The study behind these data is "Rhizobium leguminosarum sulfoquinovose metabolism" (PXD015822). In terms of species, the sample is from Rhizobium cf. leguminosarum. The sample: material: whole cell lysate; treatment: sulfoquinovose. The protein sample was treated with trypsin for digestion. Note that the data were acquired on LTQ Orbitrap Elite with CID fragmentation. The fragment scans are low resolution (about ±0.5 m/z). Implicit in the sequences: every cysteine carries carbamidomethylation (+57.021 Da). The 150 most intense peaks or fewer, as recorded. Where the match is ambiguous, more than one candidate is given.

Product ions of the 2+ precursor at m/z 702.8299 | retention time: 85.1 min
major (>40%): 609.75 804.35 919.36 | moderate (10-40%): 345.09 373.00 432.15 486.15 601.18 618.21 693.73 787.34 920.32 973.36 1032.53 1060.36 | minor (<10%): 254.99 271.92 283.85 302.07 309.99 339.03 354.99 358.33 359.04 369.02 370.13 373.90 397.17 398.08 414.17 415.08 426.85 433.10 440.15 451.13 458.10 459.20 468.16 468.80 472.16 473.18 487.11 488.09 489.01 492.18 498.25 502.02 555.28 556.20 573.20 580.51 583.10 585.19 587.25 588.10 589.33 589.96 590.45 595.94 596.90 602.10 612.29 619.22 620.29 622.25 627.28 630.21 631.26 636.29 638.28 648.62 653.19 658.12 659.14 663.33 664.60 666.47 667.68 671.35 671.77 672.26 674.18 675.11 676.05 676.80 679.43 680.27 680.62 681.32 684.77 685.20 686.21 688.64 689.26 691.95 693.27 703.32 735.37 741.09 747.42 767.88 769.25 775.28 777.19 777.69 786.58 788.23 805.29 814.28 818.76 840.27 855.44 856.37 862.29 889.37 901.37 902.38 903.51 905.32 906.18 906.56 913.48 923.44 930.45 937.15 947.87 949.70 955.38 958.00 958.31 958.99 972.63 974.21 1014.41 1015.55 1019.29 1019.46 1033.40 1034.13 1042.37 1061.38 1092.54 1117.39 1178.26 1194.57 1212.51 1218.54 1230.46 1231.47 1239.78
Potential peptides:
  ADWLDGEWSGLR: firm
Molecular formula: C63H89N17O20; Error: -1.2 ppm; Bonds covered: 10 of 11
Peak assignments:
ion	m/z
a3 or y3	345.09
b3-H2O	354.99
b3	373.00
b3 13C	373.90
y4-NH3	415.08
y4	432.15
y4 13C	433.10
a4	458.10
b4-H2O	468.16
b4	486.15
b4 13C	487.11
a5	573.20
b5-H2O	583.10
b5	601.18
b5 13C	602.10
y10++	609.75
y5	618.21
y5 13C	619.22
b6	658.12
b6 13C	659.14
precursor-H2O++	693.73
y6	747.42
b7-H2O	769.25
b7 or y7-NH3	787.34
y7	804.35
y7 13C	805.29
y8-H2O	901.37
y8	919.36
y8 13C	920.32
b8-H2O	955.38
b8	973.36
b8 13C	974.21
y9-H2O	1014.41
y9-H2O 13C	1015.55
y9	1032.53
y9 13C	1033.40
b9-H2O	1042.37
b9	1060.36
b9 13C	1061.38
b10	1117.39
b11	1230.46
b11 13C	1231.47